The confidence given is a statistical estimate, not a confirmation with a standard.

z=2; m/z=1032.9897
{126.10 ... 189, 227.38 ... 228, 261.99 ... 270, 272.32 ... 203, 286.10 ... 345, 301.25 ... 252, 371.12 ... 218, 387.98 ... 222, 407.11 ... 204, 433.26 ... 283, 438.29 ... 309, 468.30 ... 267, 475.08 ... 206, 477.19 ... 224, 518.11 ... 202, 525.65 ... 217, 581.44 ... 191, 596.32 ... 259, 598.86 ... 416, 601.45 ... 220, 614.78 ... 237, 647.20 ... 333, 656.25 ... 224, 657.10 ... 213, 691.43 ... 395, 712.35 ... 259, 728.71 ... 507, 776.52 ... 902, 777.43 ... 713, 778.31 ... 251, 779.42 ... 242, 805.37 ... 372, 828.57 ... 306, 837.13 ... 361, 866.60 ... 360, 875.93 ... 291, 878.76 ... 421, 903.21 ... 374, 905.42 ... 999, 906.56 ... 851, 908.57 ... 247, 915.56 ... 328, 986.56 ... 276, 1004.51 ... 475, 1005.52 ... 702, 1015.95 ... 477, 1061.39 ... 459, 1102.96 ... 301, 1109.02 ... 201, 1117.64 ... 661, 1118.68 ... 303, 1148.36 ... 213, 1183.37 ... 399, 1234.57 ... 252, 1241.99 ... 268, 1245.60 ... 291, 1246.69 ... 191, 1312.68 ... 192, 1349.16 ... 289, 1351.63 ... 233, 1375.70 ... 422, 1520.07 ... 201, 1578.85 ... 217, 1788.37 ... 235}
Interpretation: DTSEEEEQLVEPVAAHGPK
Probability correct: 99%
Chemical formula: C87H137N23O35 | Theoretical neutral mass: 2063.9647 Da | Intensity explained: 29% | Bond coverage: 9 of 18 | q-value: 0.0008 | Residues the ladder does not order: D1-E4, P12-A15, G17-K19
Explained peaks:
{126.10 ... 189 none, 227.38 ... 228 none, 261.99 ... 270 none, 272.32 ... 203 none, 286.10 ... 345 b3-H2O, 301.25 ... 252 y3, 371.12 ... 218 none, 387.98 ... 222 none, 407.11 ... 204 none, 433.26 ... 283 b4, 438.29 ... 309 y4, 468.30 ... 267 none, 475.08 ... 206 none, 477.19 ... 224 none, 518.11 ... 202 none, 525.65 ... 217 none, 581.44 ... 191 none, 596.32 ... 259 none, 598.86 ... 416 none, 601.45 ... 220 none, 614.78 ... 237 none, 647.20 ... 333 none, 656.25 ... 224 none, 657.10 ... 213 none, 691.43 ... 395 b6, 712.35 ... 259 none, 728.71 ... 507 none, 776.52 ... 902 y8, 777.43 ... 713 none, 778.31 ... 251 none, 779.42 ... 242 none, 805.37 ... 372 none, 828.57 ... 306 none, 837.13 ... 361 none, 866.60 ... 360 none, 875.93 ... 291 none, 878.76 ... 421 none, 903.21 ... 374 none, 905.42 ... 999 y9, 906.56 ... 851 none, 908.57 ... 247 none, 915.56 ... 328 none, 986.56 ... 276 y10-H2O, 1004.51 ... 475 y10, 1005.52 ... 702 none, 1015.95 ... 477 none, 1061.39 ... 459 b9, 1102.96 ... 301 none, 1109.02 ... 201 none, 1117.64 ... 661 y11, 1118.68 ... 303 y11 iso1, 1148.36 ... 213 none, 1183.37 ... 399 none, 1234.57 ... 252 none, 1241.99 ... 268 none, 1245.60 ... 291 y12, 1246.69 ... 191 y12 iso1, 1312.68 ... 192 none, 1349.16 ... 289 none, 1351.63 ... 233 none, 1375.70 ... 422 none, 1520.07 ... 201 none, 1578.85 ... 217 none, 1788.37 ... 235 none}

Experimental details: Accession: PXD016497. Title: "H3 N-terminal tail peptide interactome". Biological source: Xenopus laevis. Recorded for this sample: material: egg extract; extract: biotinylated H3.3 N-terminal tail peptide pull-down, streptavidin beads. Proteolysis was carried out with trypsin. MS/MS on Orbitrap Fusion, fragmentation by HCD. Fragment tolerance: 0.5 m/z.